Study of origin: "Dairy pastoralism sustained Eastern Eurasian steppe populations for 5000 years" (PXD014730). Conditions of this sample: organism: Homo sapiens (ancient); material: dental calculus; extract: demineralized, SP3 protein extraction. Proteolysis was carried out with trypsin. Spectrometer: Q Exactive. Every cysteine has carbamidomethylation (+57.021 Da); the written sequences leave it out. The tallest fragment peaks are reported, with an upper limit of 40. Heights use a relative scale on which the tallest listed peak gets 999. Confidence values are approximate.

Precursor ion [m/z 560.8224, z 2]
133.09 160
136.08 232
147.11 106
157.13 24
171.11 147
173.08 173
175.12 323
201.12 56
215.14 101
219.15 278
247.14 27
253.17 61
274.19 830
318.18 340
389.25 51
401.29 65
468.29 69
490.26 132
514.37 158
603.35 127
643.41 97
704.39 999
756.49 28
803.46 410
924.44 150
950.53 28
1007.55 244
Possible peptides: {"LGFVTLTDVR": "99%"}
Modified residues: none
Monoisotopic mass: 1119.6288 Da
Explained intensity: 75%
Cleavages seen: 8 of 9
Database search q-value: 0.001
Peak annotations:
- 175.12: y1
- 274.19: y2
- 490.26: y4
- 603.35: y5
- 704.39: y6
- 803.46: y7
- 950.53: y8
- 1007.55: y9
- 171.11: b2
- 318.18: b3
- 201.12: internal-VT
- 215.14: internal-TL
- 219.15: internal-FV-CO
- 247.14: internal-FV